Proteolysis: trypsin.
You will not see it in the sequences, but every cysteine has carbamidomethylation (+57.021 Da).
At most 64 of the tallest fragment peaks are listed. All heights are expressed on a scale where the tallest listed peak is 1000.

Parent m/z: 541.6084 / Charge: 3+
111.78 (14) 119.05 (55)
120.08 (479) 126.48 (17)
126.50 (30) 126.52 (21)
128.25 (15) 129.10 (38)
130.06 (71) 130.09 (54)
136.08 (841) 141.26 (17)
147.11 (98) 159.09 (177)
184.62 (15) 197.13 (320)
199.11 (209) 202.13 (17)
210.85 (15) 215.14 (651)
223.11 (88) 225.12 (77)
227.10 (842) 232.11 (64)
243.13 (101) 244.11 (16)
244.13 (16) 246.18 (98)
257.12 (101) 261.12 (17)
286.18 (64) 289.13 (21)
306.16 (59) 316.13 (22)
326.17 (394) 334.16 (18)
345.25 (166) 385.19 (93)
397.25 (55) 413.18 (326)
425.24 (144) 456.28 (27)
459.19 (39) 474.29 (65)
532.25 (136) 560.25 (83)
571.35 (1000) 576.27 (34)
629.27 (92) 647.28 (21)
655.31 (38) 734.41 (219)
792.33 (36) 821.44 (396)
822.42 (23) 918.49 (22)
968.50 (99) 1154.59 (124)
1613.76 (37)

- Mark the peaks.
  147.11 y1; 246.18 y2; 345.25 y3; 474.29 y4; 571.35 y5; 286.18 y5 2+; 734.41 y6; 821.44 y7; 968.50 y8; 1154.59 y9; 243.13 b2; 655.31 b5; 129.10 y1-H2O; 130.09 y1-NH3; 456.28 y4-H2O; 225.12 b2-H2O; 215.14 a2; 199.11 int. PE-CO; 227.10 int. PE; 306.16 int. WF-CO; 316.13 int. EW; 326.17 int. PEV; 334.16 int. WF; 413.18 int. PEW; 425.24 int. PEVV; 560.25 int. PEWF; 647.28 int. PEWFS; 120.08 imm(F); 136.08 imm(Y); 159.09 imm(W)

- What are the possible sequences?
  EIPEWFSYPEVVK (0.99)

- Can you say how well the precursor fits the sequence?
  Theory gives m/z 541.6082; the error is then +0.3 ppm.